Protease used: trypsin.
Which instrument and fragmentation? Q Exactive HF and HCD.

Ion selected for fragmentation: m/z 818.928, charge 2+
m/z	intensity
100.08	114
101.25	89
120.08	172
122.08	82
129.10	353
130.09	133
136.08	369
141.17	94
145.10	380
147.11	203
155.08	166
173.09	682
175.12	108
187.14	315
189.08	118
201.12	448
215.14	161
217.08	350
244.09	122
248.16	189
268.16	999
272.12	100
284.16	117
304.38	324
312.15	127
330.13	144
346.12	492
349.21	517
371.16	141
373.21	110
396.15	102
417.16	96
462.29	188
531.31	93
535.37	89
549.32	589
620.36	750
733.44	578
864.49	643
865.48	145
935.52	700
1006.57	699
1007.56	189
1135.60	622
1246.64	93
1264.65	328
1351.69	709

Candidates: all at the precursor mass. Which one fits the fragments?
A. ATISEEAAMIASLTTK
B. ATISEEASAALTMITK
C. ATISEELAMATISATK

Pick A, ATISEEAAMIASLTTK.

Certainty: 0.99
What each peak is: 129.10 y1-H2O, 130.09 y1-NH3, 145.10 a2, 147.11 y1, 155.08 b2-H2O, 173.09 b2, 187.14 internal-TI-CO, 189.08 internal-SE-CO, 201.12 internal-IS, 215.14 internal-TI, 217.08 internal-SE, 248.16 y2, 268.16 b3-H2O, 272.12 internal-EAA, 346.12 internal-SEE, 349.21 y3, 373.21 b4, 417.16 internal-SEEA, 462.29 y4, 531.31 y5-H2O, 549.32 y5, 620.36 y6, 733.44 y7, 864.49 y8, 935.52 y9, 1006.57 y10, 1135.60 y11, 1246.64 y12-H2O, 1264.65 y12, 1351.69 y13